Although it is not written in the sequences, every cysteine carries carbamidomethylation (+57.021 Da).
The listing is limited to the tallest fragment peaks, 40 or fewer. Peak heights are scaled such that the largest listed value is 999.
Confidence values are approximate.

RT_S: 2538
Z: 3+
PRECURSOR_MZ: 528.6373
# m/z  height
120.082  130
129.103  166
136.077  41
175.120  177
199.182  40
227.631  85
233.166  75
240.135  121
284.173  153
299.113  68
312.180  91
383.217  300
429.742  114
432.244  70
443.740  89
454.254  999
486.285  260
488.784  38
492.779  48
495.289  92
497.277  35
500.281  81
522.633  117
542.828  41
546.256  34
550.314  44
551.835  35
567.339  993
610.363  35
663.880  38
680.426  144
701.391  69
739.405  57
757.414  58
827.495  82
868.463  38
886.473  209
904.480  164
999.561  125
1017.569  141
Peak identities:
- 120.082: immonium F
- 175.120: y1
- 227.631: y4 2+
- 240.135: b2-H2O
- 284.173: y5 2+
- 312.180: y2
- 383.217: y3
- 443.740: b7-H2O 2+
- 454.254: y4
- 497.277: b4-H2O
- 500.281: b8-H2O 2+
- 522.633: prec-H2O 3+
- 550.314: y5-NH3
- 567.339: y5
- 610.363: b5-H2O
- 663.880: y11 2+
- 680.426: y6
- 739.405: b6-H2O
- 757.414: b6
- 827.495: y7
- 886.473: b7-H2O
- 904.480: b7
- 999.561: b8-H2O
- 1017.569: b8
Peptide: EKEKLEFILAAHR (confident)
PTMs: none; Formula: C72H118N20O20; Explained intensity: 78%; Species: Homo sapiens

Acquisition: The sample was sourced from Homo sapiens. Proteolysis: trypsin. Tandem mass spectra were obtained by HCD.